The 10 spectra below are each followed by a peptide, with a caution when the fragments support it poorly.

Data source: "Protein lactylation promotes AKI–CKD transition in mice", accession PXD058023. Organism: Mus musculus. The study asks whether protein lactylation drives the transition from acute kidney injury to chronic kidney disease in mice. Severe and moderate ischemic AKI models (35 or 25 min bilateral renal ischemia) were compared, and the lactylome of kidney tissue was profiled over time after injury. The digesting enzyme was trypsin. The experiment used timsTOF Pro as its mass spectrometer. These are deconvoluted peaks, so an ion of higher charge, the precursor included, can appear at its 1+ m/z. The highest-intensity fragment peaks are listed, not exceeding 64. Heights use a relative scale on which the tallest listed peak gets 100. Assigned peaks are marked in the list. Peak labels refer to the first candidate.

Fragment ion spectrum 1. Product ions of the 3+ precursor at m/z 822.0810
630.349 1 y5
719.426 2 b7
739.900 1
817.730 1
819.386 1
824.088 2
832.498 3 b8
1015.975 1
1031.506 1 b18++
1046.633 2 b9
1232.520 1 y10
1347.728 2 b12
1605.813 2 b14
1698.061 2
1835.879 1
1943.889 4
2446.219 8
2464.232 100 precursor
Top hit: LAHLGVQIK[+86.0368]GEDEEDNNLEVR
Match probability: 40%
Alternative assignments: none

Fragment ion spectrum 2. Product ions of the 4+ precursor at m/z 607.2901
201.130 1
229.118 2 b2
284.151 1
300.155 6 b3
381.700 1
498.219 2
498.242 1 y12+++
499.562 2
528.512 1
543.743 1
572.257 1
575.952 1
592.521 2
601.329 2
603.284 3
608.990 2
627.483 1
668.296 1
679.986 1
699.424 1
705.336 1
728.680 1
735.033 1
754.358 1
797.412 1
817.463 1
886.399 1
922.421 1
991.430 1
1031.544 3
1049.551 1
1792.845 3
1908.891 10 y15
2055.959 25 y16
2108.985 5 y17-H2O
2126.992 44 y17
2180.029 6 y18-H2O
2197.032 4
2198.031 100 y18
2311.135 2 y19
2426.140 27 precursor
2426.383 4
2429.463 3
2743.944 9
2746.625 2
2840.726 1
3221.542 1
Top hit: DLAAFDK[+86.0368]SHDQAVHTYQEHK
Match probability: 20%
Alternative assignments: DLAAFDKSHDQAVHTYQEHK[+86.0368] 15%
Too few site-determining ions to place the modification firmly.

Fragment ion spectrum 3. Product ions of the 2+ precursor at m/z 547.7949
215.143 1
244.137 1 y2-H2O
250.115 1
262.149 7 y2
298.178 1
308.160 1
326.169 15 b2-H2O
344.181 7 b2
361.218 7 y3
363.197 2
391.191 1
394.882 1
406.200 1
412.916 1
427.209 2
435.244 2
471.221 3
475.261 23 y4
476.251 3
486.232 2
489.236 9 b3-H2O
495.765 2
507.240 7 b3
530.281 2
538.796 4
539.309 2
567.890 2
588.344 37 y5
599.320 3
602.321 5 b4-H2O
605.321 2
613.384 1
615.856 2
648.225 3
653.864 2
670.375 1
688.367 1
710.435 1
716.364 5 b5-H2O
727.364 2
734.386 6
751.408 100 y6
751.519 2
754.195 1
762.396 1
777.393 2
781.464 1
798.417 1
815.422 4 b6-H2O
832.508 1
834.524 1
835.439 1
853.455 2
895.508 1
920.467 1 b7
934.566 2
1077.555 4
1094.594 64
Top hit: EK[+86.0368]YLNVSR
Match probability: 90%
Alternative assignments: none
Share of listed intensity explained: 61%
Organism: Mus musculus

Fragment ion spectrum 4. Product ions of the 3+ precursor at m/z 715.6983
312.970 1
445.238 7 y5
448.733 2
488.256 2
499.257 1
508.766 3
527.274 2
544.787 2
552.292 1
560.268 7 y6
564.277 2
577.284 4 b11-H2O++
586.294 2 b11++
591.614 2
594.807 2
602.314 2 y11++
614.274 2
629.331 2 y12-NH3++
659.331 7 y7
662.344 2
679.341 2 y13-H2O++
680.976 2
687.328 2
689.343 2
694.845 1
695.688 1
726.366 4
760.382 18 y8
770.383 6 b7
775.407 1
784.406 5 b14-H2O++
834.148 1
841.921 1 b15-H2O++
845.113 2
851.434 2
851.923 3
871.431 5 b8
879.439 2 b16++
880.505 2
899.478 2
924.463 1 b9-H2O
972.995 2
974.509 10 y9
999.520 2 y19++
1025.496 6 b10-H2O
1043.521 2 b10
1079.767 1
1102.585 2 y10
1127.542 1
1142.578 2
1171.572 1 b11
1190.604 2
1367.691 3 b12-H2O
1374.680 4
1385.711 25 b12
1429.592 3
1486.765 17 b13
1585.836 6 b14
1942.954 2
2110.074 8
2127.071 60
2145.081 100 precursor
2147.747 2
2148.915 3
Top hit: M[+15.9949]TTVHAITATQK[+86.0368]TVDGPSGK
Match probability: 90%
Alternative assignments: none
Share of listed intensity explained: 63%
Termini: one end was not made by the enzyme

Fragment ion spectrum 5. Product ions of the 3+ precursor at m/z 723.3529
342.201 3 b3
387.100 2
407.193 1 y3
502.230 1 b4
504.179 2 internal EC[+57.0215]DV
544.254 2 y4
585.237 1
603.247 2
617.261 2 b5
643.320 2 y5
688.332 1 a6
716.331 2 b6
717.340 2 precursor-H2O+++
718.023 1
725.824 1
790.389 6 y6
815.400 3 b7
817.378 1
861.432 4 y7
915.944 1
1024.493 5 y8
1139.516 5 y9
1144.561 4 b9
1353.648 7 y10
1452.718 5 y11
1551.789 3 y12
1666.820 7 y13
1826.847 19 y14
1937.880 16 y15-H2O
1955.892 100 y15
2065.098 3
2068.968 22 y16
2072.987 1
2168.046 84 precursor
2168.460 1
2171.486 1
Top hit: VIEC[+57.0215]DVVK[+86.0368]DYAFVHMEK
Match probability: 90%
Alternative assignments: none
Share of listed intensity explained: 95%

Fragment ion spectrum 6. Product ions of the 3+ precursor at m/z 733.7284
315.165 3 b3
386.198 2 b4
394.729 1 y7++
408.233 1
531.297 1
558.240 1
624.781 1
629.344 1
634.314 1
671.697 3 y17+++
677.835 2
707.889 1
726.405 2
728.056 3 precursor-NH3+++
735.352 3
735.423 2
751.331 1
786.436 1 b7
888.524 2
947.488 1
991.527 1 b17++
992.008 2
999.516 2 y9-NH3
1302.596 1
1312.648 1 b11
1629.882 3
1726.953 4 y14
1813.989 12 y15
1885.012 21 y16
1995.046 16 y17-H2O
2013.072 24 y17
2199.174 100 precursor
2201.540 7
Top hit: SVQASVK[+86.0368]HPYEVAIKEEAK
Match probability: 35%
Alternative assignments: none

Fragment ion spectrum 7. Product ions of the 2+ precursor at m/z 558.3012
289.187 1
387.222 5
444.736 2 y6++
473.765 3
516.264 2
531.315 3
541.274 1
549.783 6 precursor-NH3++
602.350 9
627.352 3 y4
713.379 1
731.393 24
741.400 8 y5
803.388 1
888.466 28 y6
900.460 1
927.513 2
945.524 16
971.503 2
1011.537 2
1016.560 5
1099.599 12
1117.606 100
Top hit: NIFNK[+86.0368]THR
Match probability: 35%
Alternative assignments: none

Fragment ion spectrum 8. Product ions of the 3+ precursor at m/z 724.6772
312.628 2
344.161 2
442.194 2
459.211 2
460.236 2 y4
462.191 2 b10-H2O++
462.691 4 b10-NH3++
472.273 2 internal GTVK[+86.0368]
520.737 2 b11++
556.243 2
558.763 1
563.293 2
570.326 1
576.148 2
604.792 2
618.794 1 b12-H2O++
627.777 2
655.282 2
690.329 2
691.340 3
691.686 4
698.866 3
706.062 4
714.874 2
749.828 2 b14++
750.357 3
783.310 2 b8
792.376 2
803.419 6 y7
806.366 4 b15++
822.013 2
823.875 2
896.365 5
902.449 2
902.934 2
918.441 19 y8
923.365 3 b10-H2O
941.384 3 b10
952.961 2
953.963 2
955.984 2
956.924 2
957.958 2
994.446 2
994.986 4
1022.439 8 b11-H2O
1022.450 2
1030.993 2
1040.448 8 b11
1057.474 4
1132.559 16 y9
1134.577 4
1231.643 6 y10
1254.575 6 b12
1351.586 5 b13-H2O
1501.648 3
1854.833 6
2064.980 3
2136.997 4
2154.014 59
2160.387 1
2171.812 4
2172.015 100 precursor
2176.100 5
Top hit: GGSGSHNWGTVK[+86.0368]DELTESPK
Match probability: 40%
Alternative assignments: none

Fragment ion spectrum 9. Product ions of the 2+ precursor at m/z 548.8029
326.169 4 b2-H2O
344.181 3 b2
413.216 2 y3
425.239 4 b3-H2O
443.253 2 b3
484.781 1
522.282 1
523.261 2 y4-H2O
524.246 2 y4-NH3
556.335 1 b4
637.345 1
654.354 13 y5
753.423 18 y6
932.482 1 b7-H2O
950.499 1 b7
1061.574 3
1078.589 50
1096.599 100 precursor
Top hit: EK[+86.0368]VLQHEK
Match probability: 85%
Alternative assignments: none
Share of listed intensity explained: 73%
Organism: Mus musculus

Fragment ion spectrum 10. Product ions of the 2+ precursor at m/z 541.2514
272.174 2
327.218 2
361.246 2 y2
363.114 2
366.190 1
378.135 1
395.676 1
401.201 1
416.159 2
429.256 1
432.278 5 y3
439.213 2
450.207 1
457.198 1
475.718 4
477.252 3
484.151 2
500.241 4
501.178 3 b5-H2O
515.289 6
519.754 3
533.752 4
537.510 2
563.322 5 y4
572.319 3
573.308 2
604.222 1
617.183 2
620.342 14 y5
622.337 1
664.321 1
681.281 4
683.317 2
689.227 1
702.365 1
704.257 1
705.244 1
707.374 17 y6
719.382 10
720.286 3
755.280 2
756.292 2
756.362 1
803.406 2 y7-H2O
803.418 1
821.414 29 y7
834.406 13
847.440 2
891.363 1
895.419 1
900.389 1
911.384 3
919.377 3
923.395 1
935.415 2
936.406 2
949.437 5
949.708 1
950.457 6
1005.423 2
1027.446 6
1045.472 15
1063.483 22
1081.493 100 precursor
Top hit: EMNSGMAK[+86.0368]K
Match probability: 80%
Alternative assignments: EMNSGMAKK[+86.0368] 10%
Too few site-determining ions to place the modification firmly.
Organism: Mus musculus